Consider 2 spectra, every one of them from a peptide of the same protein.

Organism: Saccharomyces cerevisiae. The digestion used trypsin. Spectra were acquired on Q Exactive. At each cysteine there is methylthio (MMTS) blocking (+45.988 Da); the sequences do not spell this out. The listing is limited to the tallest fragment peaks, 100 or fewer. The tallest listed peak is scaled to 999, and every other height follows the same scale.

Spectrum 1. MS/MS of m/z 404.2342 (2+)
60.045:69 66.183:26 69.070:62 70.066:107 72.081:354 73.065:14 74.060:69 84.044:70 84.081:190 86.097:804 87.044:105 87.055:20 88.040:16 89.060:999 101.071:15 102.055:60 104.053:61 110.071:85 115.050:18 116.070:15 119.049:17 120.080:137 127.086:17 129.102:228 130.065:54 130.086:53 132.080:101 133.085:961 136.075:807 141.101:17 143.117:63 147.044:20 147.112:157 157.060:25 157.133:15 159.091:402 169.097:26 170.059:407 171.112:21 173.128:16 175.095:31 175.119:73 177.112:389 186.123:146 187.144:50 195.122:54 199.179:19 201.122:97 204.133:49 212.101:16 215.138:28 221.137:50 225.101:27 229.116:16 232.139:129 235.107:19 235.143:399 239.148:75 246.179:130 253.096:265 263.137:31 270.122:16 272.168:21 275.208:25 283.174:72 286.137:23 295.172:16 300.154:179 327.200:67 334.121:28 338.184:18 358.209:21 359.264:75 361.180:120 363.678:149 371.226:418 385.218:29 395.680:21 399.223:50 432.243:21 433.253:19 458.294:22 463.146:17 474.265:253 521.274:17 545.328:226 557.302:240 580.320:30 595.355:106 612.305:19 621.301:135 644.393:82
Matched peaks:
147.112  y1
246.179  y2
359.264  y3
545.328  y5
644.393  y6
263.137  b2
129.102  y1-H2O
130.086  y1-NH3
235.143  a2
286.137  int(VAD)
300.154  int(ADI)
399.223  int(VADI)
72.081  imm. V
84.081  imm. K-NH3
86.097  imm. L/I
88.040  imm. D
136.075  imm. Y
Possible sequences:
  YVADIVK: probable, 95%

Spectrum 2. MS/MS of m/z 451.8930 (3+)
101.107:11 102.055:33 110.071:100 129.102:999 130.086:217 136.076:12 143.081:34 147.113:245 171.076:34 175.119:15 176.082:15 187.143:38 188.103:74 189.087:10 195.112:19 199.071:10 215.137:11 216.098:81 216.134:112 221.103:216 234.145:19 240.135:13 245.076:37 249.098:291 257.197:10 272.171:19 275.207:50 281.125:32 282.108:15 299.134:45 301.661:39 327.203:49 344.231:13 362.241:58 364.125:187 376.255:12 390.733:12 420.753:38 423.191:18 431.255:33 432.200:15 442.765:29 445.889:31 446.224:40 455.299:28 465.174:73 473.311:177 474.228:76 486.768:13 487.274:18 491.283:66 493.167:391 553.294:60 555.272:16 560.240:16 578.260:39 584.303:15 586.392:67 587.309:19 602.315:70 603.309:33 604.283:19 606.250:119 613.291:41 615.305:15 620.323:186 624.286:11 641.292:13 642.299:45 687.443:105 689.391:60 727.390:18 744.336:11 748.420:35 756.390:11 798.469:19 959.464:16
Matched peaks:
147.113  y1
275.207  y2
362.241  y3
491.283  y4
620.323  y5
748.420  y6
431.255  y7++
553.294  y9++
249.098  b2
364.125  b3
493.167  b4
606.250  b5
432.200  b7++
604.283  b10++
129.102  y1-H2O
130.086  y1-NH3
257.197  y2-H2O
344.231  y3-H2O
602.315  y5-H2O
301.661  y5-H2O++
486.768  y8-H2O++
423.191  b7-H2O++
221.103  a2
465.174  a4
578.260  a5
445.889  prec-H2O+++
216.134  int(SK)
245.076  int(DE)
101.107  imm. K
102.055  imm. E
110.071  imm. H
446.224  prec-H2O+++ isotope
Possible sequences:
  [Gln->pyro-Glu]-QHDELKEESKK: confident, 99%
Probably mixed in: NTTIPTKK/2 at m/z 451.77, with b2 216.098, y3 376.255, y4 473.311, y5 586.392, y6 687.443

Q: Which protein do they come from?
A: Myosin-2 (MYO2, P19524).